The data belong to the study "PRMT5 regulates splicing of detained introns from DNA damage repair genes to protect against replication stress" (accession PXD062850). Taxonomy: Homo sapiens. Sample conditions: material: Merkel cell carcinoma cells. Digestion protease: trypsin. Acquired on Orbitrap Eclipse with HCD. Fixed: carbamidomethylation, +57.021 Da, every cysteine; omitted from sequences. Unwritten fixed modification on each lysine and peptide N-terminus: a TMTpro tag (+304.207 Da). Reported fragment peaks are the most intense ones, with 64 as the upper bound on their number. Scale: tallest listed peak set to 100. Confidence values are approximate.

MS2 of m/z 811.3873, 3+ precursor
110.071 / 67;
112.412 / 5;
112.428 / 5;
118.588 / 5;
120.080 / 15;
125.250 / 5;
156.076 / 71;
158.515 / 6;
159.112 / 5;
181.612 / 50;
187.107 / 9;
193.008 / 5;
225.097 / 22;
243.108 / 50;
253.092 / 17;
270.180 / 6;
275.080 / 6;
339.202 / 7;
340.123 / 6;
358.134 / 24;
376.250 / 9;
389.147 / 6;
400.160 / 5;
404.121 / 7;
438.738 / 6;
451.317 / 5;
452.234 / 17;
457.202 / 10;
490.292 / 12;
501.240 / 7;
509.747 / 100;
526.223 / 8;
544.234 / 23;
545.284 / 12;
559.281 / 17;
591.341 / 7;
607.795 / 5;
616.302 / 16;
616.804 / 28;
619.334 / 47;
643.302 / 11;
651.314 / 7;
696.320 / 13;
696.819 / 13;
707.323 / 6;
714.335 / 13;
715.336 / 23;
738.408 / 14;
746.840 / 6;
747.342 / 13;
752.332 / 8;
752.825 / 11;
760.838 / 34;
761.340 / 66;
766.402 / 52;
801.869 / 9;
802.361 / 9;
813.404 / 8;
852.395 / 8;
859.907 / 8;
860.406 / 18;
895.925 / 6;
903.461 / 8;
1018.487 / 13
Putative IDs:
  ANEFHDVNCEVVAVSVDSH, probability 99%
Calculated mass: 2431.1399 Da
Precursor mass error: +0.1 ppm
Bonds covered: 18 of 18
Species: Homo sapiens
Stretches of unproven order: none
Assigned peaks: 110.071: imm H, 120.080: imm F, 156.076: y1, 159.112: internal VS-CO, 187.107: internal VS, 225.097: y2-H2O, 243.108: y2, 253.092: internal HD, 270.180: internal VVA, 275.080: internal NC, 340.123: y3-H2O, 358.134: y3, 376.250: b1, 389.147: internal CEV, 400.160: internal FHD, 404.121: internal NCE, 452.234: b5++, 457.202: y4, 490.292: b2, 509.747: b6++, 526.223: y5-H2O, 544.234: y5, 559.281: b7++, 591.341: a3, 607.795: b8-NH3++, 616.302: b8++, 619.334: b3, 643.302: y6, 696.320: b9++, 696.819: b9++ M+1, 714.335: y7, 738.408: a4, 752.332: b10-NH3++, 760.838: b10++, 766.402: b4, 813.404: y8, 859.907: b12++, 903.461: b5, 1018.487: b6